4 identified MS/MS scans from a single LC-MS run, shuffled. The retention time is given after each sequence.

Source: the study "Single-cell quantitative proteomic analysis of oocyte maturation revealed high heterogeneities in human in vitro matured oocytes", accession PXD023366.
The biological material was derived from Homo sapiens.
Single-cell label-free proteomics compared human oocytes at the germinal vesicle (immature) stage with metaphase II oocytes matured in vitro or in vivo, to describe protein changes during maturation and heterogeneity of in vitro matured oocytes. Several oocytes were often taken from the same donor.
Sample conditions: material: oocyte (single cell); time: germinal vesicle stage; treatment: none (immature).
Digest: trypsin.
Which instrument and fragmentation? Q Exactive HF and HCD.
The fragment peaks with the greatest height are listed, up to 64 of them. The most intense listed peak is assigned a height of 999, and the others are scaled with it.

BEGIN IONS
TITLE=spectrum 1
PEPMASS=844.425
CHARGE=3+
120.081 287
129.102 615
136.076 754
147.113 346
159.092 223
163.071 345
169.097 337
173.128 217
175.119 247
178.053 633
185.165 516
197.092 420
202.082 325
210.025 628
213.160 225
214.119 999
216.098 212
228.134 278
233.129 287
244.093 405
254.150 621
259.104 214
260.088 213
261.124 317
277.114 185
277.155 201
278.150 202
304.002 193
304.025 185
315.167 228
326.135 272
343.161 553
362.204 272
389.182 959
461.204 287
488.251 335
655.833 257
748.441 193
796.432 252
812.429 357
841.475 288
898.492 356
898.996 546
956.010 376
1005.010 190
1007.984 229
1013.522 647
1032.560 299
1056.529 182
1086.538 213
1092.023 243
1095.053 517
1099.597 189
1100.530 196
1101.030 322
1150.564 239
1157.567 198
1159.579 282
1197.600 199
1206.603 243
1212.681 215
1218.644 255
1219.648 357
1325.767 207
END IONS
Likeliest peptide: VNEYDDNGEGIILFRPSHLTNK
Match probability: 99%
What each peak is:
* 214.119 = b2
* 136.076 = imm. Y
* 1013.522 = y18^2
* 129.102 = y1-H2O
* 343.161 = b3
* 898.996 = y16^2 M+1
* 1095.053 = y19^2
* 197.092 = b2-NH3
* 244.093 = internal GEG
* 956.010 = y17^2
* 898.492 = y16^2
* 147.113 = y1
* 841.475 = y15^2
* 120.081 = imm. F
* 1159.579 = y20^2
* 362.204 = y3
* 326.135 = b3-NH3
* 796.432 = y7
* 1150.564 = y20-H2O^2
* 315.167 = a3
* 1212.681 = y10
* 1086.538 = y19-NH3^2
* 1325.767 = y11
* 748.441 = y13^2
* 1005.010 = y18-NH3^2
* 1099.597 = y9
RT (min): 40.7

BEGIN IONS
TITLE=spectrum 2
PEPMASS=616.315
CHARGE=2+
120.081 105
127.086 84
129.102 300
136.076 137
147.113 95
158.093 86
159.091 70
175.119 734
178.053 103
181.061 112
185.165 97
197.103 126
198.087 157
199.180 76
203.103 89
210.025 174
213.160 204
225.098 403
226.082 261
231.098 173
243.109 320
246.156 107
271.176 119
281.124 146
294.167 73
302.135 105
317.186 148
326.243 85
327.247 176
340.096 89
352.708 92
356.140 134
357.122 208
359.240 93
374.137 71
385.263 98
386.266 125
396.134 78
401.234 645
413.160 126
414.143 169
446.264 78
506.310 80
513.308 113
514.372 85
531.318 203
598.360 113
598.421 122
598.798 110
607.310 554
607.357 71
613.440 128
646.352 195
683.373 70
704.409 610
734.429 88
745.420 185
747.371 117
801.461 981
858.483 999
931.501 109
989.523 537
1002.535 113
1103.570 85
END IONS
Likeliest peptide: QNMGPPTFLAR
Match probability: 99%
What each peak is:
* 858.483 = y8
* 801.461 = y7
* 175.119 = y1
* 401.234 = y7^2
* 704.409 = y6
* 607.310 = prec-H2O^2
* 989.523 = y9
* 225.098 = b2-H2O
* 243.109 = b2
* 226.082 = b2-NH3
* 357.122 = b3-NH3
* 414.143 = b4-NH3
* 356.140 = b3-H2O
* 413.160 = b4-H2O
* 246.156 = y2
* 120.081 = imm. F
* 359.240 = y3
* 352.708 = y6^2
* 158.093 = y1-NH3
* 1103.570 = y10
* 506.310 = y4
* 607.357 = y5
RT (min): 34.9

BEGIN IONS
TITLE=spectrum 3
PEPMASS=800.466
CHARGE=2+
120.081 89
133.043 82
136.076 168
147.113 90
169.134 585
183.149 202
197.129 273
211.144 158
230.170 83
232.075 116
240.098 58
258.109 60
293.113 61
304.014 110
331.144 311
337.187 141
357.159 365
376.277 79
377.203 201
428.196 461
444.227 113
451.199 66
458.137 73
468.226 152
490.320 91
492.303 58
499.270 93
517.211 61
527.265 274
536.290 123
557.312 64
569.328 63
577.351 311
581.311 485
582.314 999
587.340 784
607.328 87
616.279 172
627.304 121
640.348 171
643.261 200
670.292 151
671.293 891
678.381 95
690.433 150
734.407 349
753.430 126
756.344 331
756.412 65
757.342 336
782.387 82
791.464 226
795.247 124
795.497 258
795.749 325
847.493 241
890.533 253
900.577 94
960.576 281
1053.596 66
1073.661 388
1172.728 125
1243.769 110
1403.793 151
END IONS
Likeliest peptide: PVC(cam)AVLLLFPITEK
Match probability: 99%
What each peak is:
* 587.340 = y5
* 169.134 = a2
* 428.196 = b4
* 1073.661 = y9
* 357.159 = b3
* 734.407 = y6
* 331.144 = internal VC(cam)A
* 960.576 = y8
* 527.265 = b5
* 197.129 = b2
* 847.493 = y7
* 791.464 = prec-H2O^2
* 377.203 = y3
* 640.348 = b6
* 1403.793 = y12
* 753.430 = b7
* 1172.728 = y10
* 444.227 = internal C(cam)AVL
* 1243.769 = y11
* 499.270 = a5
* 147.113 = y1
* 120.081 = imm. F
* 133.043 = imm. C(cam)
* 569.328 = y5-H2O
RT (min): 83.5

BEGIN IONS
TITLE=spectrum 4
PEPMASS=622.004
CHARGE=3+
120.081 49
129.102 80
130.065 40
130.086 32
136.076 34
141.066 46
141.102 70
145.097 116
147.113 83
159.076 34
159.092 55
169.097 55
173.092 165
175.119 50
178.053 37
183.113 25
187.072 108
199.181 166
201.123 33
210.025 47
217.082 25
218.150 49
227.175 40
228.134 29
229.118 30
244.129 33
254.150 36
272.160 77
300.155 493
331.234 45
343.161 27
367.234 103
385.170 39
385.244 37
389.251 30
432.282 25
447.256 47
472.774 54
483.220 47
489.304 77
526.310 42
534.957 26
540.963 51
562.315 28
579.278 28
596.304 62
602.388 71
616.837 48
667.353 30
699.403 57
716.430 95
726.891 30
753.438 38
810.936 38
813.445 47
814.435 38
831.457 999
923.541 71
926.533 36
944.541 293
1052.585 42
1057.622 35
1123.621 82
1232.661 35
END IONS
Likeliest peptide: TAAPASEIAEGLNLHTIR
Match probability: 99%
What each peak is:
* 173.092 = b2
* 145.097 = a2
* 1123.621 = y10
* 923.541 = y8
* 540.963 = y15^3
* 175.119 = y1
* 526.310 = y4
* 1052.585 = y9
* 753.438 = y6
* 810.936 = y15^2
* 244.129 = b3
* 389.251 = y3
* 726.891 = y13^2
* 562.315 = y10^2
RT (min): 43.4